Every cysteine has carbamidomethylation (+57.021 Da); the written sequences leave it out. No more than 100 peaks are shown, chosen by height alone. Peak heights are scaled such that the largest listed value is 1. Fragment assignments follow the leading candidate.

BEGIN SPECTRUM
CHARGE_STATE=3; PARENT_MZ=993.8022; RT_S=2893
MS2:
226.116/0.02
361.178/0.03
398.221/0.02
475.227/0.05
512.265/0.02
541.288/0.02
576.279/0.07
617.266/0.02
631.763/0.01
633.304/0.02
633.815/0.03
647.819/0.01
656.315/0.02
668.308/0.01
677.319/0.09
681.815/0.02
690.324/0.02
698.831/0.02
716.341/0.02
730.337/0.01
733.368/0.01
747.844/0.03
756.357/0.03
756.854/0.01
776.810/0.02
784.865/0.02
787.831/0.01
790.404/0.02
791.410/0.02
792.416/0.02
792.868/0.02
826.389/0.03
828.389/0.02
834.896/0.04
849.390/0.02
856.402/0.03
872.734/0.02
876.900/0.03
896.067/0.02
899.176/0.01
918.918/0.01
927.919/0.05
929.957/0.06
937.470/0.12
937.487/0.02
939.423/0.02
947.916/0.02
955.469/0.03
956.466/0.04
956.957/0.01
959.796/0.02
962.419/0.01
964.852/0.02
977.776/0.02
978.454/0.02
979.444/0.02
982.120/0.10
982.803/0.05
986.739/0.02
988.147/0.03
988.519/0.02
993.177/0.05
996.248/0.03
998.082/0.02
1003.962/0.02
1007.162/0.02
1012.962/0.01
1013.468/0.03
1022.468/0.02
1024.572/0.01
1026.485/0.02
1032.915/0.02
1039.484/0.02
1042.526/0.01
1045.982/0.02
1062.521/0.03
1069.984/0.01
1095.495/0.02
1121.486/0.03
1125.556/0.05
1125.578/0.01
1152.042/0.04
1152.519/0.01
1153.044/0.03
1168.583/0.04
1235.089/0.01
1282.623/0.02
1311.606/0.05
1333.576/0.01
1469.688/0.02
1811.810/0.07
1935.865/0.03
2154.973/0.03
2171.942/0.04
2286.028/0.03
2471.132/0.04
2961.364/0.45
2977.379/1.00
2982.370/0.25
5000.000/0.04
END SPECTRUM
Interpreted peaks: 361.178 y3, 398.221 b3, 512.265 b4, 576.279 b10-NH3++, 633.304 b11-NH3++, 656.315 y12++, 690.324 b12-NH3++, 698.831 b12++, 826.389 b15-NH3++, 834.896 b15++, 849.390 y16++, 856.402 b7, 918.918 b17-H2O++, 927.919 b17++, 937.470 b8-H2O, 955.469 b8, 956.466 b8 isotope, 978.454 b18++, 988.147 prec-NH3+++, 1003.962 y19-H2O++, 1012.962 y19++, 1013.468 y19++ isotope, 1026.485 b19-H2O++, 1062.521 y20++, 1125.556 y10, 1168.583 b10, 1282.623 b11, 1311.606 y12, 1469.688 y14, 1811.810 y17
Peptide candidates:
1. IFHNQTDVNVNNNGTGETNFITTSGER (probable)
Molecular formula: C124H191N39O47; Explained intensity: 23%; Order not shown by the fragments: I1-H3, Q5-D7, N9-V10, G14-T15, G16-E17, N19-S24, G25-R27

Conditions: Species sampled: Adineta vaga. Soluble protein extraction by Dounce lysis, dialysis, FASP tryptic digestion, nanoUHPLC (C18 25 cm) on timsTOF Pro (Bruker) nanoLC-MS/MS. The sample: material: whole animal soluble protein extract. The proteins underwent trypsin digestion. Which instrument? timsTOF Pro.